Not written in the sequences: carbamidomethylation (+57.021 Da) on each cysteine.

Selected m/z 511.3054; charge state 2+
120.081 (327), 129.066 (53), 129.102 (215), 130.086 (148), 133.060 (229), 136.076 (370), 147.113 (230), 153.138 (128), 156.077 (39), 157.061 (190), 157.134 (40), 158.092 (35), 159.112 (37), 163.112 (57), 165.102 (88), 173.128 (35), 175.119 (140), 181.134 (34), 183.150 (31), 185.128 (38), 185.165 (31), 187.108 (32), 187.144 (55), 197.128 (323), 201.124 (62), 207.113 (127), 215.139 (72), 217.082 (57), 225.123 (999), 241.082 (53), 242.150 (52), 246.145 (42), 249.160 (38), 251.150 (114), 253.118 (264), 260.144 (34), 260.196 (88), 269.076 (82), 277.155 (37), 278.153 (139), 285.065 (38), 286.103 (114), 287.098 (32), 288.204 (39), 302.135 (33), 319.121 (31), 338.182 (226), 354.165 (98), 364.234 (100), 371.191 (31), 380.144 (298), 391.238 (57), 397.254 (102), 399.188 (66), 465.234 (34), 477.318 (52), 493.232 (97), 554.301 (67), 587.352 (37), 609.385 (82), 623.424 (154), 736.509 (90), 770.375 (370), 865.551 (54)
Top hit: [+42.0106]-NELLLHLK (good, 90%)
Mods: acetylation on the N-terminus
Monoisotopic mass: 1020.5968 Da
Error: -0.5 ppm
Share of listed intensity explained: 22%
Taxon: Homo sapiens
Ions assigned: 129.066 a1, 129.102 y1-H2O, 130.086 y1-NH3, 147.113 y1, 157.061 b1, 260.196 y2, 269.076 b2-NH3, 286.103 b2, 371.191 a3, 397.254 y3, 399.188 b3, 623.424 y5, 736.509 y6, 865.551 y7

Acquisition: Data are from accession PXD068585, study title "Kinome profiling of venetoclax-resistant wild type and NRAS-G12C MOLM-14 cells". The analysed material came from Homo sapiens. The study asks how acute myeloid leukemia cells become resistant to venetoclax and gilteritinib, with RAS pathway stimulation as the suspected cause. Kinome profiling by multiplexed kinase inhibitor bead enrichment compared MOLM-14 cells with wild type or G12C-mutant NRAS, either treatment-naive or venetoclax resistant. Enzymatic digestion was performed using trypsin. The fragmentation method was HCD, and the measurements were made on Q Exactive HF.